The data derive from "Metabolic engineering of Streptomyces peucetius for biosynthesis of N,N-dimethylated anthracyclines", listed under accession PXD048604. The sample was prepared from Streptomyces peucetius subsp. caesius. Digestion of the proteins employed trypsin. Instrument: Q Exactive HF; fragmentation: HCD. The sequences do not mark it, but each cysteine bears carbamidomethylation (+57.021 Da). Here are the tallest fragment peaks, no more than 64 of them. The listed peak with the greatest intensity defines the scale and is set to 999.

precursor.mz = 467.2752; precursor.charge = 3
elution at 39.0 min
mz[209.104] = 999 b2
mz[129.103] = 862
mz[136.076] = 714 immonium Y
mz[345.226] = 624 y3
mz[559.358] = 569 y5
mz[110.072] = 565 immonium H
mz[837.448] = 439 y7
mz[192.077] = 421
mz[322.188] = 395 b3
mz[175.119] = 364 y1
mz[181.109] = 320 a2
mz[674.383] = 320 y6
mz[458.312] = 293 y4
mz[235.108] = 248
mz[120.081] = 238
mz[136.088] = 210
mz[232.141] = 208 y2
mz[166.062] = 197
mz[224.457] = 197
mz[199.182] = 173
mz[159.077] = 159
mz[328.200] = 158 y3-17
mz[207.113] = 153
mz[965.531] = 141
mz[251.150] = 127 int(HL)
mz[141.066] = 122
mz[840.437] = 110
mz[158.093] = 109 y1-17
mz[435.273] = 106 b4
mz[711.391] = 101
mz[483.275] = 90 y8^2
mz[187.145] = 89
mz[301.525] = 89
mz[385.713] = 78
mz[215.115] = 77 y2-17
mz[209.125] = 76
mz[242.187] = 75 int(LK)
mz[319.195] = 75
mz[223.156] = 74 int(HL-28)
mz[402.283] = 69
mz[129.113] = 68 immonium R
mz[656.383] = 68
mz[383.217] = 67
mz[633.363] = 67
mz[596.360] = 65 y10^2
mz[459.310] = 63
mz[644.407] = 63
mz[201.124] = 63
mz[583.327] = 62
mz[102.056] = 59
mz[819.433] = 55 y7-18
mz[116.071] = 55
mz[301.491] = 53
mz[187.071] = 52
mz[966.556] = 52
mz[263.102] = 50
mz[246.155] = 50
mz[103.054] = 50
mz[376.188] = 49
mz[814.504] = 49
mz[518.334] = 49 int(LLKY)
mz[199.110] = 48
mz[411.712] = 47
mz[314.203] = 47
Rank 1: AHLLKYDTILGR
Confidence: almost certain, 99%
Alternatives: none found
Mods: none; Elemental formula: C64H106N18O17; Theoretical neutral mass: 1398.7983 Da; Share of listed intensity explained: 58%; Protein match: Type I glyceraldehyde-3-phosphate dehydrogenase (gap, A0ABY6I3E6); Position in protein: 43-54; Termini: one end was not made by the enzyme; Order not shown by the fragments: A1-H2